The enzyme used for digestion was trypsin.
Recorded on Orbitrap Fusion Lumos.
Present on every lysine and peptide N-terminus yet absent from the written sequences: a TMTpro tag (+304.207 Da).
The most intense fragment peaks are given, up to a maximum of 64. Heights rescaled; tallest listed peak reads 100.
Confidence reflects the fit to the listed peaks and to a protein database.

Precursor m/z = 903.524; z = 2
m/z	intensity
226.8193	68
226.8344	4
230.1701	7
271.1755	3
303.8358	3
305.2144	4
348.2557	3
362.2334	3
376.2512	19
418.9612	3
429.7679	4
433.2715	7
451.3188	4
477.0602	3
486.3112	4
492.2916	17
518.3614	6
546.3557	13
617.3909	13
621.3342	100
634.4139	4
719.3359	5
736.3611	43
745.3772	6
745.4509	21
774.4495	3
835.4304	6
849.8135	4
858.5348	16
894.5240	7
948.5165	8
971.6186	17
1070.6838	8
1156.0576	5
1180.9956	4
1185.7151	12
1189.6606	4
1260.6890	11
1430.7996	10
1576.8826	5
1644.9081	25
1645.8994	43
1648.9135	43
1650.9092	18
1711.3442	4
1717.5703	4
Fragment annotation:
y4+	492.2916
y5+ +E	621.3342
y6+ +N(deam)	736.3611
y7+ +V	835.4304
y8+ +L	948.5165
y10+ +QI	1189.6606
y11+ +A	1260.6890
y13+ +GI	1430.7996
b1+ +A	376.2512
b2+ +G	433.2715
b3+ +I	546.3557
b4+ +A	617.3909
b5+ +Q	745.4509
b6+ +I	858.5348
b7+ +L	971.6186
b8+ +V	1070.6838
b9+ +N(deam)	1185.7151
y2-NH3+	271.1755
y6-NH3+	719.3359
a1+	348.2557
a3+	518.3614
p-H2O++	894.5240
tag ion	305.2144
Leading candidate: AGIAQILVN(deam)EGFIR
Certainty: 99%
PTMs: deamidation on N9
Molecular formula: C76[13C]7H137N19[15N]2O23
Monoisotopic mass: 1805.0372 Da
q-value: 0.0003
Observed mass: 1805.033 Da